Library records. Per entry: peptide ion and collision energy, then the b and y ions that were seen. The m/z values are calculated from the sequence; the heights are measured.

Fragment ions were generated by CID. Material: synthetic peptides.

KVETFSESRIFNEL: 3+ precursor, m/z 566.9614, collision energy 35
179.110	1	b3++
228.171	1	b2
261.145	14	y2
303.168	1	b5++
346.684	5	b6++
357.213	15	b3
375.187	70	y3
396.224	2	y6++
411.206	5	b7++
454.722	12	b8++
458.261	6	b4
504.261	14	y8++
522.256	47	y4
532.772	84	b9++
547.777	18	y9++
589.314	165	b10++
605.329	10	b5
621.312	3	y10++
635.340	34	y5
662.848	300	b11++
671.836	5	y11++
692.361	21	b6
719.870	248	b12++
736.357	40	y12++
784.391	999	b13++
791.441	6	y6
821.404	14	b7
878.473	6	y7
908.436	1	b8
1007.516	2	y8
1064.537	1	b9
1094.548	1	y9
1177.621	1	b10

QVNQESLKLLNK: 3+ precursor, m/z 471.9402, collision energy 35
147.113	23	y1
228.134	49	b2
244.166	37	y4++
261.156	49	y2
308.213	89	y5++
342.177	76	b3
364.755	81	y6++
374.240	93	y3
408.271	535	y7++
464.248	80	b8++
470.236	4	b4
472.792	29	y8++
487.324	148	y4
520.790	26	b9++
536.822	449	y9++
577.332	90	b10++
593.843	999	y10++
599.278	54	b5
615.419	35	y5
634.354	150	b11++
643.377	69	y11++
686.310	8	b6
728.503	32	y6
799.394	8	b7
815.535	22	y7
927.489	22	b8
944.578	3	y8
1040.573	5	b9

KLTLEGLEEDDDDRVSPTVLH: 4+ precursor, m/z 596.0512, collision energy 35
172.121	1	b3++
184.618	1	y3++
235.142	13	y4++
242.186	34	b2
269.161	18	y2
283.668	105	y5++
293.184	7	b5++
321.695	15	b6++
327.184	68	y6++
341.858	8	y9+++
343.234	37	b3
368.229	19	y3
376.719	16	y7++
378.237	108	b7++
380.200	4	y10+++
418.542	22	y11+++
442.758	221	b8++
454.769	41	y8++
456.318	73	b4
469.277	63	y4
499.899	237	y13+++
507.279	261	b9++
512.283	100	y9++
542.913	371	y14+++
564.793	293	b10++
566.330	409	y5
569.796	326	y10++
576.948	147	b15+++
580.608	196	y15+++
585.361	190	b5
605.958	279	b16+++
622.306	123	b11++
627.310	510	y11++
638.309	59	b17+++
642.382	326	b6
642.629	326	y17+++
653.362	126	y6
679.820	50	b12++
680.324	86	y18+++
684.823	839	y12++
737.333	89	b13++
742.709	43	b20+++
749.344	999	y13++
751.701	115	y20+++
752.430	59	y7
755.466	391	b7
813.866	760	y14++
815.384	286	b14++
864.918	183	b15++
870.408	19	y15++
884.509	188	b8
898.919	17	y16++
908.434	145	b16++
908.531	145	y8
956.960	16	b17++
963.440	8	y17++
1007.484	6	b18++
1013.551	32	b9
1023.558	6	y9
1070.506	2	y19++
1113.560	1	b20++
1128.578	3	b10
1138.585	2	y10
1243.605	2	b11
1358.632	1	b12
1473.659	1	b13

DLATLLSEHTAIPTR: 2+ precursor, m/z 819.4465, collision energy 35
229.118	1	b2
276.167	8	y2
300.155	28	b3
373.219	707	y3
398.227	6	y7++
401.203	57	b4
486.303	224	y4
506.265	15	y9++
514.287	71	b5
541.280	1	b10++
557.341	161	y5
562.807	49	y10++
619.349	86	y11++
627.371	78	b6
633.340	1	b12++
658.388	241	y6
669.872	136	y12++
705.391	167	y13++
714.403	23	b7
761.933	171	y14++
795.447	373	y7
843.446	12	b8
924.490	213	y8
980.505	136	b9
1011.522	817	y9
1081.552	142	b10
1124.606	480	y10
1152.589	202	b11
1237.690	143	y11
1265.674	999	b12
1338.738	62	y12
1362.726	4	b13
1409.775	15	y13
1463.774	21	b14

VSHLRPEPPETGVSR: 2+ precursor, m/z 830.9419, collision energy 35
262.151	19	y2
324.167	100	b3
361.219	10	y3
373.196	11	y7++
410.227	19	b7++
418.241	25	y4
421.722	12	y8++
437.251	79	b4
486.243	17	y9++
507.280	13	b9++
519.289	354	y5
571.801	19	b10++
593.352	194	b5
622.325	43	b11++
648.331	40	y6
650.836	134	b12++
669.362	31	y12++
690.405	50	b6
700.370	28	b13++
737.892	97	y13++
743.886	61	b14++
745.384	36	y7
781.408	54	y14++
819.447	999	b7
842.437	892	y8
916.500	21	b8
971.479	37	y9
1013.553	10	b9
1068.532	546	y10
1142.595	320	b10
1224.633	11	y11
1243.643	6	b11
1300.664	29	b12
1399.733	41	b13
1474.776	5	y13
1486.765	31	b14

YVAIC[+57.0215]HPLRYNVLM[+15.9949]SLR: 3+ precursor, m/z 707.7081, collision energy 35
263.139	73	b2
288.203	19	y2
318.181	3	y5++
334.176	66	b3
375.235	30	y3
421.205	15	b7++
447.260	54	b4
506.268	62	y8++
522.270	30	y4
555.797	49	b9++
584.319	83	y9++
607.291	26	b5
635.354	67	y5
637.329	47	b10++
640.861	52	y10++
689.387	756	y11++
694.351	73	b11++
734.423	13	y6
743.885	44	b12++
744.350	63	b6
757.917	222	y12++
800.427	25	b13++
837.932	498	y13++
841.403	32	b7
848.466	29	y7
873.945	25	b14++
894.474	155	y14++
917.461	21	b15++
929.993	999	y15++
954.487	36	b8
974.003	40	b16++
979.527	86	y16++
1011.529	21	y8
1110.588	21	b9
1167.630	5	y9
1273.651	2	b10
1599.846	2	b13